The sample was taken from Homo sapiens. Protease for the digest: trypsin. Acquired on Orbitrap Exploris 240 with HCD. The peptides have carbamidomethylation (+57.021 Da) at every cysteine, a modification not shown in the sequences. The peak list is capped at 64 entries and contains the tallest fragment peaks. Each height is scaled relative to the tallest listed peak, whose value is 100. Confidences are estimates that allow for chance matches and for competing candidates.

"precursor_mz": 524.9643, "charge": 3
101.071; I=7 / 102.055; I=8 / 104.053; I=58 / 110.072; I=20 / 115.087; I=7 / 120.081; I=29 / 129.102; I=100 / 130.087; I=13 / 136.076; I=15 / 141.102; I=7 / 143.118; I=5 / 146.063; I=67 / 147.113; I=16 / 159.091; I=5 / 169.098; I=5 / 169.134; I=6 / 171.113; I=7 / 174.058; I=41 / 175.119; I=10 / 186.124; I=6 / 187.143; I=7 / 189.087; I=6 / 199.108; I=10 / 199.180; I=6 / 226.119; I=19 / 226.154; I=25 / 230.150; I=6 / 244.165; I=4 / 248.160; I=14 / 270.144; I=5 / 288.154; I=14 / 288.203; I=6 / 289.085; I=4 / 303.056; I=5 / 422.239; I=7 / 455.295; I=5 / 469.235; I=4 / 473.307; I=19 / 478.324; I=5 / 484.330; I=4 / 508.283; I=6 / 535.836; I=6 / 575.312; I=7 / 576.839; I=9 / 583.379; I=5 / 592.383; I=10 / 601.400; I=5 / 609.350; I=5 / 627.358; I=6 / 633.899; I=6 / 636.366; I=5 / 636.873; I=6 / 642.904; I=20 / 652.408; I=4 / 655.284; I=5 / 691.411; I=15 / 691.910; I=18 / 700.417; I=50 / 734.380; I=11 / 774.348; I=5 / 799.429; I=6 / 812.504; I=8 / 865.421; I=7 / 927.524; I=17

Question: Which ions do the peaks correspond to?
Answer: y1 147.113, y2 248.160, y4 473.307, y5 601.400, y8²⁺ 478.324, y9²⁺ 535.836, y10²⁺ 592.383, y11²⁺ 642.904, y12²⁺ 700.417, b1 174.058, b2 289.085, b6 774.348, y1-H2O 129.102, y1-NH3 130.087, y2-H2O 230.150, y4-H2O 455.295, y10-H2O²⁺ 583.379, y11-H2O²⁺ 633.899, y12-H2O²⁺ 691.411, y12-NH3²⁺ 691.910, a1 146.063, int(KP) 226.154, imm(M) 104.053

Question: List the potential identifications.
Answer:
  [+42.0106]-MDTLDRVVKPKTK [high, 99%]

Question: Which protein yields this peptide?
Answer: Ribosome production factor 2 homolog (RPF2, Q9H7B2), residues 1 to 13.